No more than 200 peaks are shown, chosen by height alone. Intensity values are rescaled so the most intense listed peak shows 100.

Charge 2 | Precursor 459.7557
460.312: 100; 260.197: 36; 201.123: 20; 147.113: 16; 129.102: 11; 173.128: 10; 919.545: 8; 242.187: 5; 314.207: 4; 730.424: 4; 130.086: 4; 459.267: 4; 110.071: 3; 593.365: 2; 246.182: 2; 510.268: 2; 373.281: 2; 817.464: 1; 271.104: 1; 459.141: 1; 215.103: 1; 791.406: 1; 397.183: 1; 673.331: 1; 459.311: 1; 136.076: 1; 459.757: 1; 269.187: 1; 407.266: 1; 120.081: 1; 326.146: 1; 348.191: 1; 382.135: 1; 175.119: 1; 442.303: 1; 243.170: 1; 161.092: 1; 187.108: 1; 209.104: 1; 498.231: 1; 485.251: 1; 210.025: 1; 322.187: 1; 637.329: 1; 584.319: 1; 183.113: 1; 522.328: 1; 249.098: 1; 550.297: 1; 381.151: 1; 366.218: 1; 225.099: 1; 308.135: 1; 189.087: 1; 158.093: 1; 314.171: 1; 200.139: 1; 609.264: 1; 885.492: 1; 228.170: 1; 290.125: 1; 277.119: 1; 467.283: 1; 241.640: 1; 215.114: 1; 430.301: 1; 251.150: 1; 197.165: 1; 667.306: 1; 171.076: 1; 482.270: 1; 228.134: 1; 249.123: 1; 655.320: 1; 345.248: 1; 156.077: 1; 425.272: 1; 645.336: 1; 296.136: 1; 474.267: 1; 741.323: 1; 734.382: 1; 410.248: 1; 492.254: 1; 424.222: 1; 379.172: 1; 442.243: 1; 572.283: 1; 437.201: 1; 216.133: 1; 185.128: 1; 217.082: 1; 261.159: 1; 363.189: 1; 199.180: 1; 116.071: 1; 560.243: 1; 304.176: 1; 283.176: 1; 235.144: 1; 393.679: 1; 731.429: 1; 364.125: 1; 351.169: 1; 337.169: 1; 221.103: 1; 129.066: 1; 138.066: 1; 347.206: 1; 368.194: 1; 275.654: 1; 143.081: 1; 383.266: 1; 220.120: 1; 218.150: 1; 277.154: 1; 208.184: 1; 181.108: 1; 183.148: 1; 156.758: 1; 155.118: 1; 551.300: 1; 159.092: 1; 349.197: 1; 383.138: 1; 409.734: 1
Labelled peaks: 147.11 = y1 +K, 246.18 = y2 +V, 522.33 = y4 +IY, 593.37 = y5 +A, 730.42 = y6 +H, 817.46 = y7 +S, 189.09 = b2 +TS, 326.15 = b3 +H, 397.18 = b4 +A, 510.27 = b5 +I, 673.33 = b6 +Y, 337.17 = b6^2+, 129.10 = y1-H2O, 130.09 = y1-NH3, 228.17 = y2-H2O, 171.08 = b2-H2O, 308.14 = b3-H2O, 379.17 = b4-H2O, 492.25 = b5-H2O, 655.32 = b6-H2O, 161.09 = a2, 482.27 = a5, 645.34 = a6, 459.76 = precursor^2+, 296.14 = internal SHA, 322.19 = internal HAI, 348.19 = internal AIY, 485.25 = internal HAIY, 110.07 = imm(H), 136.08 = imm(Y), 349.20 = internal AIY 13C, 731.43 = y6 13C
Putative IDs:
1) TSHAIYVK | 99%
PTMs: none | Chemical formula: C42H67N11O12 | Error: -0.2 ppm | Matched intensity: 20% | Bonds covered: 7 of 7 | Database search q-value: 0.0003 | Precursor neutral mass: 917.497 Da

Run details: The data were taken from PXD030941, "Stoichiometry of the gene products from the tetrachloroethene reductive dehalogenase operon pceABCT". Protease for the digest: trypsin. Acquired on Orbitrap Exploris 480.